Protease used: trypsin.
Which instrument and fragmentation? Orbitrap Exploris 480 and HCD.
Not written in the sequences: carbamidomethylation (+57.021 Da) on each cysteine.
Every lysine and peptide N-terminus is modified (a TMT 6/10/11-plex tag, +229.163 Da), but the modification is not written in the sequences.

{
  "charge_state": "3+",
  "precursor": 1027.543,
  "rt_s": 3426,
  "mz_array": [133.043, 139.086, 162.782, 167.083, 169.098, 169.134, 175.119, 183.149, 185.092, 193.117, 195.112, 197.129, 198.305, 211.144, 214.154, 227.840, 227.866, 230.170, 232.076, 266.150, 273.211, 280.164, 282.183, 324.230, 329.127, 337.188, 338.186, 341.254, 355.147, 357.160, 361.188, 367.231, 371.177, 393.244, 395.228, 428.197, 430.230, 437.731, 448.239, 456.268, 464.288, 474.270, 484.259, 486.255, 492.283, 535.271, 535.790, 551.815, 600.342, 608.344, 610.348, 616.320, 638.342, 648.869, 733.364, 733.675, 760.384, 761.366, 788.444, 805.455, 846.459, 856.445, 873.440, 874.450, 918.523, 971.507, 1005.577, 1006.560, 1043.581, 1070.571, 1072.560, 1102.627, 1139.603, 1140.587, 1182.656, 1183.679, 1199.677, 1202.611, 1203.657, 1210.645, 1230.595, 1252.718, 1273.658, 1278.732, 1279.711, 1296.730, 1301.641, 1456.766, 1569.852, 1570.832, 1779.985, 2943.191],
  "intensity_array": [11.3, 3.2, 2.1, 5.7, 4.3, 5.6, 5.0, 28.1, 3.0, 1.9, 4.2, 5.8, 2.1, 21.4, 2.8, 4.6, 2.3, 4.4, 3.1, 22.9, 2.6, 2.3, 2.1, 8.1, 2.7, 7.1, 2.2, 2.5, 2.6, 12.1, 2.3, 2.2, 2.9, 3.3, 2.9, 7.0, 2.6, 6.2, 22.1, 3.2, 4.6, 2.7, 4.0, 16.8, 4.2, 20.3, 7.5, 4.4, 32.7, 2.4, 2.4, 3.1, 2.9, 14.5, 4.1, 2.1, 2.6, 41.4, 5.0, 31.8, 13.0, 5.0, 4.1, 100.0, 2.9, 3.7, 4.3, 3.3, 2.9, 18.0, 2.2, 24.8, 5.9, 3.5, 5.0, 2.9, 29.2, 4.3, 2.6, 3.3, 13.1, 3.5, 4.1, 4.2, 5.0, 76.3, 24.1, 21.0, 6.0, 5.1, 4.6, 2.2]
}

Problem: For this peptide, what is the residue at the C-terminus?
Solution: R, that is, arginine.

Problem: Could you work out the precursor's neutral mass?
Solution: With 1.00728 as the proton mass, (m/z − 1.00728) × 3 = 3079.607 Da.

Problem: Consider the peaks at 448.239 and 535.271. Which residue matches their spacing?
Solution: For a gap of 87.032, the match is serine (S), with residue mass 87.032.

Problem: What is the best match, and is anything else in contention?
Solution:
- W(diox)SPELPVCAPIICPPPSIPTFATLR, probability 90%

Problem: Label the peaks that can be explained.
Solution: 175.119 y1; 805.455 y7; 1005.577 y9; 1102.627 y10; 551.815 y10++; 1199.677 y11; 600.342 y11++; 1296.730 y12; 648.869 y12++; 1456.766 y13; 1569.852 y14; 1779.985 y16; 448.239 b1; 535.271 b2; 761.366 b4; 874.450 b5; 971.507 b6; 1070.571 b7; 1230.595 b8; 1301.641 b9; 1182.656 y11-NH3; 1278.732 y12-H2O; 1279.711 y12-NH3; 856.445 b5-H2O; 846.459 a5; 1202.611 a8; 167.083 internal-SP-H2O; 169.098 internal-AP; 169.134 internal-PV-CO; 183.149 internal-LP-CO; 185.092 internal-SP; 195.112 internal-PP; 197.129 internal-PV; 211.144 internal-LP; 232.076 internal-CA; 282.183 internal-API; 324.230 internal-PII; 329.127 internal-CAP; 357.160 internal-PVC; 371.177 internal-ICP; 395.228 internal-PPSI; 428.197 internal-PVCA; 484.259 internal-PIIC; 492.283 internal-PPPSI; 133.043 Imm-C(cam); 230.170 cleaved tag